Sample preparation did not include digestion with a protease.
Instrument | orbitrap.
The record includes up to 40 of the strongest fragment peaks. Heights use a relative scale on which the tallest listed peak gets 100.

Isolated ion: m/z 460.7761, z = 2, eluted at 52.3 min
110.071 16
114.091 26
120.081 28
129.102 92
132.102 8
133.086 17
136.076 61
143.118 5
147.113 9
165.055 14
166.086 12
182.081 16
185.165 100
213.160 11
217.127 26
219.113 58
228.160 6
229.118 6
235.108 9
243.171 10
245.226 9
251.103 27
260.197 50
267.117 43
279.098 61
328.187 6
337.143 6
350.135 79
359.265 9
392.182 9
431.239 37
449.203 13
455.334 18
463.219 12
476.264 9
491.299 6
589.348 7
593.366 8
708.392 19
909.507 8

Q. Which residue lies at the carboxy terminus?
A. Leucine or isoleucine (L/I).

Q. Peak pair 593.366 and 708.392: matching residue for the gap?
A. The gap comes to 115.026. The residue that fits is aspartate (D), residue mass 115.027.

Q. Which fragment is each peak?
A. y1 +I (132.102), y2 +K (260.197), y3 +V (359.265), y5 +YA (593.366), y6 +D (708.392), b2 +VI (213.160), b3 +D (328.187), y1-H2O (114.091), y2-NH3 (243.171), a2 (185.165), int(DYA) (350.135), int(IDY) (392.182), int(DYAV) (449.203), int(IDYA) (463.219), immonium Y (136.076)

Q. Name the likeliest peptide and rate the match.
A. VIDYAVKI
Probability correct: 98%

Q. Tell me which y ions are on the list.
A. y1, y2, y3, y5 and y6.